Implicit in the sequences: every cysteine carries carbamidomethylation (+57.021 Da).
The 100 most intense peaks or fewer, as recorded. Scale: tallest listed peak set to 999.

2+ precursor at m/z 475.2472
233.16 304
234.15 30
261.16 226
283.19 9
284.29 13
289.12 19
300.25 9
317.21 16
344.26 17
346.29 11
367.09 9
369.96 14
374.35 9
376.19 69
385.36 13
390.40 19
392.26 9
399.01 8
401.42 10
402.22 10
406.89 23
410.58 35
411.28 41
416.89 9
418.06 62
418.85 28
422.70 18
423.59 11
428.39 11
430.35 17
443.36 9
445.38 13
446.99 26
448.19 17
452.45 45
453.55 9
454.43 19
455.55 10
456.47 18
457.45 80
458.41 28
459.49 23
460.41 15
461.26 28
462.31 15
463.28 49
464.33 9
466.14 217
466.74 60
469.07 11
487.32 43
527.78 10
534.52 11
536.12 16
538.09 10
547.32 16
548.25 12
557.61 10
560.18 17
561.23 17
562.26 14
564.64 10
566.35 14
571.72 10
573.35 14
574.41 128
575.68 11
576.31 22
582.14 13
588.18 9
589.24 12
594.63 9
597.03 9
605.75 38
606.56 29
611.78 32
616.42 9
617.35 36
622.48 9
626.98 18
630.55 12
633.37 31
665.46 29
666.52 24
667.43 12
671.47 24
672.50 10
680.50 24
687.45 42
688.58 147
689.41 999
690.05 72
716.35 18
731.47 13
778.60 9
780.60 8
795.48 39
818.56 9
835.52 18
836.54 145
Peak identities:
- 487.32: y4
- 574.41: y5
- 689.41: y6
- 836.54: y7
- 261.16: b2
- 376.19: b3
- 463.28: b4
- 795.48: b7
- 671.47: y6-H2O
- 233.16: a2
- 466.14: prec-H2O++
- 464.33: b4 isotope
- 672.50: y6-H2O isotope
Proposed peptide: LFDSGFQK(+8) (99%)
Modifications: a heavy SILAC label on K8
Formula: C38[13C]6H64N8[15N]2O13
Monoisotopic mass: 948.4796 Da
Precursor error: +0.2 ppm
Explained intensity: 56%
Bonds covered: 5 of 7
From protein: Phage exonuclease (NWMN_1922, A0A0H3K9M8)
Position in protein: 197-204
Protein's organism: Staphylococcus aureus
Order not shown by the fragments: G5-Q7

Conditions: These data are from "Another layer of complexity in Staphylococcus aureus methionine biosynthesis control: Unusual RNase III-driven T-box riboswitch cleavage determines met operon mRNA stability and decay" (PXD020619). Species: Staphylococcus aureus subsp. aureus str. Newman. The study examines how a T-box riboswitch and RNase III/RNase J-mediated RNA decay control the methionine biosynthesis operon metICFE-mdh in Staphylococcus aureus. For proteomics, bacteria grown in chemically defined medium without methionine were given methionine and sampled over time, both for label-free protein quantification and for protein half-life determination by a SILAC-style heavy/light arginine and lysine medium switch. The proteins were cleaved with trypsin. Fragment ions were generated by CID. Fragment masses are of low resolution, good to about 0.5 m/z.